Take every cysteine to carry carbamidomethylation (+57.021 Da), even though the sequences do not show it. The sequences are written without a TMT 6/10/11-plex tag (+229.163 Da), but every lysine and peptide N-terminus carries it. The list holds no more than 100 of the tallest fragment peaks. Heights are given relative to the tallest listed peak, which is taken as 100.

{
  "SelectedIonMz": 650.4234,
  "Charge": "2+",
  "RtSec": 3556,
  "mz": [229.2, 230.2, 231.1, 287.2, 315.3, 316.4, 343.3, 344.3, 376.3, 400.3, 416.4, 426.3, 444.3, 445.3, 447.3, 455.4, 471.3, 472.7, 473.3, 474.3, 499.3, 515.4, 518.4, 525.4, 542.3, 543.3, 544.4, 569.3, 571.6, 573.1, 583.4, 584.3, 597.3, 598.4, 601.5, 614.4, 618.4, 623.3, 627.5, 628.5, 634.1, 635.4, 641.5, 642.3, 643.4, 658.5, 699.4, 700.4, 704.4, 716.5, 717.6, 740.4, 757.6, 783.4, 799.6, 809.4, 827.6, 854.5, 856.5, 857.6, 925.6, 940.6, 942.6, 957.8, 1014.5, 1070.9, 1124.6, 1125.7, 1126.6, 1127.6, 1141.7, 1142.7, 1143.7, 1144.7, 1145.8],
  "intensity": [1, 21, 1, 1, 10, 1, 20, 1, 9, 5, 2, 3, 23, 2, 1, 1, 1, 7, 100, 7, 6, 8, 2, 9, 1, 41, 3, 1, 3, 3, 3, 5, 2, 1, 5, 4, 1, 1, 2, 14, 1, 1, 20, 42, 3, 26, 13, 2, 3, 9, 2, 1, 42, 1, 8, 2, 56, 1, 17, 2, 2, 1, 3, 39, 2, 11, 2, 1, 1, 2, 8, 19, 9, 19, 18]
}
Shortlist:
* NTVIVAPK (leaning)
* LVGISQPK (doubtful)
More than one sequence is compatible with the scan.
Precursor neutral mass: 1298.832 Da
Peak assignments, assuming the first:
mz,ion
376.3,y1
473.3,y2
474.3,y2 13C
641.5,p-H2O(2+)
642.3,p-NH3(2+)
799.6,a6
827.6,b6

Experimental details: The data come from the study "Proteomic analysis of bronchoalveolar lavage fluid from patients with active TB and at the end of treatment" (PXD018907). The sample under study is from Homo sapiens. Sample conditions: material: bronchoalveolar lavage fluid supernatant; mixed groups: active TB pretreatment and end of treatment in one TMT set; extract: albumin and IgG depleted, C18 StageTip fractionated peptides; fraction: fraction 7. The digest was prepared with trypsin. Instrument = Orbitrap Fusion Lumos; fragmentation = CID. Low-resolution MS/MS; allow 0.5 m/z on fragment masses.